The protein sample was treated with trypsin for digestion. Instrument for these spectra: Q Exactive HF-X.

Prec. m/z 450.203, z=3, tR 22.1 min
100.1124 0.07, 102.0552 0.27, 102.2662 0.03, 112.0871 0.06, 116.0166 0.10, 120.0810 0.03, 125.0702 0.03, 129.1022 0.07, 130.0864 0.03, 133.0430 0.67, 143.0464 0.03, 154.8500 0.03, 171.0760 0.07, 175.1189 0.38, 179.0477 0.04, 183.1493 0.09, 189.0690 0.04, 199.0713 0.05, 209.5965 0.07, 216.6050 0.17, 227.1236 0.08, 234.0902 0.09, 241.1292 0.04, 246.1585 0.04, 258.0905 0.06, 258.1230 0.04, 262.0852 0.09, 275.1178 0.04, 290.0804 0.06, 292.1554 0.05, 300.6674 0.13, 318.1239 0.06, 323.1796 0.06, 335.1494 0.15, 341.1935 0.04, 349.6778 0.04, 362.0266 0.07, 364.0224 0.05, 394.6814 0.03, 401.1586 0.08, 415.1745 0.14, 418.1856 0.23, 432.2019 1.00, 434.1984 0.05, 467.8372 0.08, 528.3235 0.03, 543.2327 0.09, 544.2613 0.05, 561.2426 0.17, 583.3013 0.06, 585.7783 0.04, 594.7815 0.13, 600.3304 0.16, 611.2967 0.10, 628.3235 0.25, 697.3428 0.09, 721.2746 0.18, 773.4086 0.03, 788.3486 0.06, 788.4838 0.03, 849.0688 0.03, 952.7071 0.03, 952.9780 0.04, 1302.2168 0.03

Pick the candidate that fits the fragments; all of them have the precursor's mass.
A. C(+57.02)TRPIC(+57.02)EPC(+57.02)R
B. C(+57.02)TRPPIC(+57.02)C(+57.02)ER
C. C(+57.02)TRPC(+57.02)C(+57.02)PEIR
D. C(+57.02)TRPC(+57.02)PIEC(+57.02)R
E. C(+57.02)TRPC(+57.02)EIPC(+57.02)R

Option A. Matched fragment ions of the b and y series: 15 for A, 7 for B, 7 for C, 8 for D and 10 for E.

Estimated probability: 99%
Assigned peaks:
y_3: 432.2019
a_1: 133.0430
y_1: 175.1189
E immonium: 102.0552
b_5: 628.3235
b_3: 418.1856
y_5: 721.2746
y_4: 561.2426
y_3^2: 216.6050
a_5: 600.3304
y_2: 335.1494
y_3-NH3: 415.1745
y_9^2: 594.7815
b_5-NH3: 611.2967
y_4-H2O: 543.2327
a_2: 234.0902
b_2: 262.0852
b_3-NH3: 401.1586
b_3^2: 209.5965
internal-C(+57.02)E: 290.0804
internal-PC(+57.02): 258.0905
y_2-NH3: 318.1239
R-NH3 immonium: 112.0871
b_6: 788.3486
y_8^2: 544.2613
y_9-H2O^2: 585.7783
b_4^2: 258.1230
b_6^2: 394.6814